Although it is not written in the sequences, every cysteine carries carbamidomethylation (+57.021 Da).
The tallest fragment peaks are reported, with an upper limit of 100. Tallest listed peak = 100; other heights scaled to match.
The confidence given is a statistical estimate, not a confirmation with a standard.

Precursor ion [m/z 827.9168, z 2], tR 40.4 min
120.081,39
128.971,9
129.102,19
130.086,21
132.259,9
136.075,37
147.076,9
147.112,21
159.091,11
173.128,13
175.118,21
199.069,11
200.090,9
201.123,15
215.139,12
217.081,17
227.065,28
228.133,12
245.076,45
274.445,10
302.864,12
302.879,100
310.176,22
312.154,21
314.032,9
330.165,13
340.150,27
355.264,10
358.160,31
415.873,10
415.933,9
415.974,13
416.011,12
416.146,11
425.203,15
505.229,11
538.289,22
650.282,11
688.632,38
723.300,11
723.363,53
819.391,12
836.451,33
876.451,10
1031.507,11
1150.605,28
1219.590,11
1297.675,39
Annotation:
y1 +K: 147.112
y2 +Y: 310.176
y3 +D: 425.203
y4 +L: 538.289
y6 +GQ: 723.363
y7 +I: 836.451
y10 +SNL: 1150.605
y11 +F: 1297.675
b2 +[Acetyl]-DS: 245.076
b3 +I: 358.160
b4 +F: 505.229
b7 +SNL: 819.391
y1-H2O: 129.102
y1-NH3: 130.086
b2-H2O: 227.065
b3-H2O: 340.150
a2: 217.081
a3: 330.165
int. SI-CO: 173.128
int. SI: 201.123
int. NL: 228.133
imm F: 120.081
imm Y: 136.075
Putative peptide: [Acetyl]-DSIFSNLIGQLDYK (confidence 80%) / other (confidence 20%)
Precursor neutral mass: 1653.819 Da

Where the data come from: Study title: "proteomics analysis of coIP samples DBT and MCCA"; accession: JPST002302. This sample is of Mus musculus origin. Sample details: genotype: wild type; treatment: anti-MCCA antibody pull-down. Digestion: trypsin. Fragment spectra were generated by HCD and measured on Q Exactive.